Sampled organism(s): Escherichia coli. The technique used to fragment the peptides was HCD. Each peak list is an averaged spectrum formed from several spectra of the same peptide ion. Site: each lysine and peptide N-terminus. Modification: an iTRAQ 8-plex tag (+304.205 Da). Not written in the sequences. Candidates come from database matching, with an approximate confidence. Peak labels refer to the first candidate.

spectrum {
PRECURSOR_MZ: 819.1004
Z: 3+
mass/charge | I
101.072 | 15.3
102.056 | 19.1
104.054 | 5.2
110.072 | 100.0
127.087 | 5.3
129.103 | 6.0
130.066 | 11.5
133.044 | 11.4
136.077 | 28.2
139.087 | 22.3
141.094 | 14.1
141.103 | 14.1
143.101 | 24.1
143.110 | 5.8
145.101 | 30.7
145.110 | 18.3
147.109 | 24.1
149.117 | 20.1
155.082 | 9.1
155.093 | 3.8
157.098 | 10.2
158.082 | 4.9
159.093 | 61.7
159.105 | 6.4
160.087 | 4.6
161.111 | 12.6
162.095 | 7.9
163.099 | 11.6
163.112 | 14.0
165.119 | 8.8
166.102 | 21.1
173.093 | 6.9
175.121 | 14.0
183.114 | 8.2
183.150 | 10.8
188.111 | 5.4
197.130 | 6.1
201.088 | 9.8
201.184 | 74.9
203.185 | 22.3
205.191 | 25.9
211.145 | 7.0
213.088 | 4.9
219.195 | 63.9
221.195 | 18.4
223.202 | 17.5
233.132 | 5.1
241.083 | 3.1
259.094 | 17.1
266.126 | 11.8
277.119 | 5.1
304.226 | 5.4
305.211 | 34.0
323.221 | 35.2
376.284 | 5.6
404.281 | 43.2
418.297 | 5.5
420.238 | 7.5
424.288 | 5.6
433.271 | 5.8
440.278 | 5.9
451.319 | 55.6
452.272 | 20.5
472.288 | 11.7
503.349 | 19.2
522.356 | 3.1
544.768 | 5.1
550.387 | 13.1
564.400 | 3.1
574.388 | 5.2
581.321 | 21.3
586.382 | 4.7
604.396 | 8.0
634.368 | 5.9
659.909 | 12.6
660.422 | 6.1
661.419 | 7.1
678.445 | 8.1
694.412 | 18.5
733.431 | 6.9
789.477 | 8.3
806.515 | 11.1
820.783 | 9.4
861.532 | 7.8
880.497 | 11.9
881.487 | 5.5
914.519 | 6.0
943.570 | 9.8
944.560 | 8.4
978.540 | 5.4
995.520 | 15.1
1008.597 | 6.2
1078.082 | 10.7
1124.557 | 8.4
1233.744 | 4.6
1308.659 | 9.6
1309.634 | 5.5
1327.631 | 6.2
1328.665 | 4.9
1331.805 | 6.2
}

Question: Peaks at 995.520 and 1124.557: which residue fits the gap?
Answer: Gap 129.037: glutamate (E), residue mass 129.043.

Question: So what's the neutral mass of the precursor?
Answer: 2454.279 Da. Working: subtract the proton mass 1.00728 from the m/z, then multiply by 3.

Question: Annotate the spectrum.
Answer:
- 451.32: y1
- 550.39: y2
- 678.45: y3
- 806.52: y4
- 943.57: y5
- 472.29: y5²⁺
- 581.32: b2
- 694.41: b3
- 880.50: b4
- 995.52: b5
- 1124.56: b6
- 661.42: y3-NH3
- 789.48: y4-NH3
- 1308.66: b8-H2O
- 424.29: a1
- 101.07: imm Q
- 102.06: imm E
- 110.07: imm H
- 159.09: imm W
- 305.21: tag ion
- 881.49: b4 13C
- 944.56: y5 13C

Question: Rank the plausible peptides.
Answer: FELWDETTWHQQVK
Match confidence: 99%
Not ruled out: none

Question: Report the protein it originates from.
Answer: Transcriptional regulator MraZ (mraZ, P22186), residues 117 to 130.

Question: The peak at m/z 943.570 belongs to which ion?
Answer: The peak at m/z 943.570 is assigned to y5, which represents the last 5 residues (HQQVK), charge 1+.

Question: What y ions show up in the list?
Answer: y1, y2, y3, y4 and y5.